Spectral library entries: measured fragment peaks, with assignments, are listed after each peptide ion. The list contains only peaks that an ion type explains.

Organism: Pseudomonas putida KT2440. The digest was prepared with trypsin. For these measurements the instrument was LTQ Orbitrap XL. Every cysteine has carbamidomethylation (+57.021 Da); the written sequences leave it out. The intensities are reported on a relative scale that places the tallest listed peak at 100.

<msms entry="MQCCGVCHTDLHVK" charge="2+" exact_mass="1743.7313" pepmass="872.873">
<mz_values>246.180 260.105 383.239 420.134 496.321 712.398 743.321 750.285 799.822 849.456 863.863 1009.492 1165.569 1249.425 1325.604 1362.494 1485.647</mz_values>
<intensity_values>57 100 34 22 82 22 83 92 21 36 10 71 36 62 40 38 66</intensity_values>
<label>"y2" "b2" "y3" "b3" "y4" "y6" "y12++" "b12++" "b13++" "y7" "p-H2O++" "y8" "y10" "b10" "y11" "b11" "y12"</label>
</msms>
Chance of being right: 99%

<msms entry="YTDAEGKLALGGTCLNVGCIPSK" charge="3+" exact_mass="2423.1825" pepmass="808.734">
<mz_values>234.144 237.123 265.118 313.185 331.197 380.146 444.281 580.226 661.331 760.400 874.444 878.418 949.458 987.529 1062.544 1080.532 1147.546 1362.638</mz_values>
<intensity_values>10 29 14 4 100 8 7 2 55 17 39 2 8 19 14 8 7 8</intensity_values>
<label>"y2" "a2" "b2" "y3-H2O" "y3" "b3" "y4" "b5" "y6" "y7" "y8" "b8" "b9" "y9" "b10" "y21++" "y10" "y13"</label>
</msms>
Chance of being right: 99%